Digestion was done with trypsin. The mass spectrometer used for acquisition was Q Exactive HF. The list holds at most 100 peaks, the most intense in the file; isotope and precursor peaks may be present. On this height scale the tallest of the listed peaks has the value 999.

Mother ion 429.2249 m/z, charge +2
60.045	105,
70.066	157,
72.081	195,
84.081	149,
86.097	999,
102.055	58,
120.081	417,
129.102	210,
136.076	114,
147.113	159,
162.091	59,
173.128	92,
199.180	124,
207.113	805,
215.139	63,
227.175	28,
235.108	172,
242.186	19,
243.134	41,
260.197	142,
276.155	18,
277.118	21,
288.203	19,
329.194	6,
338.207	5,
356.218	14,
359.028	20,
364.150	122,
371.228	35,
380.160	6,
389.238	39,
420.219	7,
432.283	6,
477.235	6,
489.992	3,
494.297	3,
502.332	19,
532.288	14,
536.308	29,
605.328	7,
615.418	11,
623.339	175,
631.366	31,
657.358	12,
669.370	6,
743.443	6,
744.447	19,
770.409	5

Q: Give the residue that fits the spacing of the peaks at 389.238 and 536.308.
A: The observed gap, 147.070, agrees with the residue mass of phenylalanine (F), 147.068.

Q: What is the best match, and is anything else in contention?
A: SFSFELK
Confidence: confident

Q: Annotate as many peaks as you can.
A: 60.045 [a1]; 84.081 [imm K-NH3]; 86.097 [imm L/I]; 102.055 [imm E]; 120.081 [imm F]; 129.102 [y1-H2O]; 147.113 [y1]; 207.113 [a2]; 215.139 [internal EL-CO]; 235.108 [b2]; 242.186 [y2-H2O]; 243.134 [internal EL]; 260.197 [y2]; 277.118 [internal FE]; 364.150 [internal SFE]; 371.228 [y3-H2O]; 389.238 [y3]; 420.219 [precursor-H2O 2+]; 477.235 [internal SFEL]; 536.308 [y4]; 605.328 [y5-H2O]; 623.339 [y5]; 770.409 [y6]